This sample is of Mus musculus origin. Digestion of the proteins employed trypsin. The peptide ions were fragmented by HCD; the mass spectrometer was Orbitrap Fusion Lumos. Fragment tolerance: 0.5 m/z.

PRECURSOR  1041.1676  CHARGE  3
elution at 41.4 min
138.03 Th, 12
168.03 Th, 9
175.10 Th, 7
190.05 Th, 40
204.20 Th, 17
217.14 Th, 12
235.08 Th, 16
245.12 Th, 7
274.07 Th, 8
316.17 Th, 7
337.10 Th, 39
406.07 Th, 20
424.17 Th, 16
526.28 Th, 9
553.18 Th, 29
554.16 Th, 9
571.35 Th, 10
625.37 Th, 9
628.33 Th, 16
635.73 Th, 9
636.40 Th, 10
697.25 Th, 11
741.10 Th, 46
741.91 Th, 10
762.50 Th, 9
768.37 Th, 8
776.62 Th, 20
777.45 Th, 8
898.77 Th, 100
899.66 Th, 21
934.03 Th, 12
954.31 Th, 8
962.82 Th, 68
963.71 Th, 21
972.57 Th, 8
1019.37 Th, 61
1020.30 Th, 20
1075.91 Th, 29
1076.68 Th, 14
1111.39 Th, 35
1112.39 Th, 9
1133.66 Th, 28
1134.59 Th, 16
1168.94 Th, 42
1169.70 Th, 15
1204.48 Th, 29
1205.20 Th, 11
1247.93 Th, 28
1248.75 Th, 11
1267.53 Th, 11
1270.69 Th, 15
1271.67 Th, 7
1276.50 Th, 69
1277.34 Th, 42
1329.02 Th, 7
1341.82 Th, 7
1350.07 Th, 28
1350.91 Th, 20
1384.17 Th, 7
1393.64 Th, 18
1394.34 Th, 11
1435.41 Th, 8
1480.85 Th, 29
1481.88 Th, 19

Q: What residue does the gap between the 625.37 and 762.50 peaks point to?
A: Peak-to-peak difference 137.13; matches histidine (H), residue mass 137.06.

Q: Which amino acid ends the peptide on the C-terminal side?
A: Residue: arginine (R).

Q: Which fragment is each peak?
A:
| m/z | ion |
|---|---|
| 898.77 | y17^2 |
| 1276.50 | y26^2 |
| 962.82 | y19^2 |
| 1019.37 | y20^2 |
| 741.10 | y14^2 or y22^3 |
| 1168.94 | y23^2 |
| 190.05 | b1 |
| 337.10 | b2 |
| 1111.39 | y22^2 |
| 1480.85 | y14 |
| 1075.91 | y21^2 |
| 553.18 | b4-H2O |
| 1204.48 | y24^2 |
| 1350.07 | y27^2 |
| 1133.66 | y11 |
| 1247.93 | y25^2 |
| 406.07 | b3-H2O |
| 776.62 | y15^2 |
| 1481.88 | y14 13C |
| 1393.64 | y28^2 |
| 1134.59 | y11 13C |
| 628.33 | b5 |
| 424.17 | b3 |
| 1270.69 | y12 |
| 934.03 | y18^2 |
| 697.25 | b6-H2O |
| 571.35 | b4 |
| 554.16 | b4-H2O 13C |
| 762.50 | y6 |
| 625.37 | y5 |
| 768.37 | b7-H2O |
| 175.10 | y1 |
| 1271.67 | y12 13C |
| 1384.17 | y28-H2O^2 |
| 245.12 | y2-NH3 |

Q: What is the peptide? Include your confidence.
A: (ac)-M(ox)M(ox)SFGSADALLGAPFAPLHGGGSLHYSLSR, 0.99

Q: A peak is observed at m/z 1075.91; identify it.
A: The identity of the m/z 1075.91 peak is y21^2: the last 21 residues (LLGAPFAPLHGGGSLHYSLSR), charge 2+.

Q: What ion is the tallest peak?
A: m/z 898.77 is identified as y17^2, representing the last 17 residues (PFAPLHGGGSLHYSLSR), charge 2+.

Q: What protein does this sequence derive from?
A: Neurofilament heavy polypeptide (Nefh, P19246), residues 1 to 30.